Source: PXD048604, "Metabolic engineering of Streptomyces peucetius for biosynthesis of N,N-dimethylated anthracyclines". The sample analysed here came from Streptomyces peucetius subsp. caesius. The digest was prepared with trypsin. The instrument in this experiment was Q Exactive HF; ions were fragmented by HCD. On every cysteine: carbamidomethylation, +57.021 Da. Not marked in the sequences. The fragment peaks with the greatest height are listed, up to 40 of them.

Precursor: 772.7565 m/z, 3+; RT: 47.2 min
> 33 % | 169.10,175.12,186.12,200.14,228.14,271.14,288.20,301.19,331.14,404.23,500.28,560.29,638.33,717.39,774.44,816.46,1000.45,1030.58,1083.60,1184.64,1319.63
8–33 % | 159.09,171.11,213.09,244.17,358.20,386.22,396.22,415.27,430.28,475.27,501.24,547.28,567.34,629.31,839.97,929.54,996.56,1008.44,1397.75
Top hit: AGKFAYPAINVTSSQTLHAALR - secure
Molecular formula: C104H166N30O30
Error: +3.9 ppm
Cleavages seen: 11 of 21
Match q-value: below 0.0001
Protein's organism: Streptomyces peucetius
Order taken from the database: A1-F4, P7-I9, N10-V11, S14-L17
Peak assignments:
175.12: y1
288.20: y2
386.22: b4-H2O
396.22: int(PAIN)
404.23: b4
430.28: y4
475.27: b5
567.34: y5
638.33: b6
839.97: y16(2+)
996.56: y9
1083.60: y10
1184.64: y11
1397.75: y13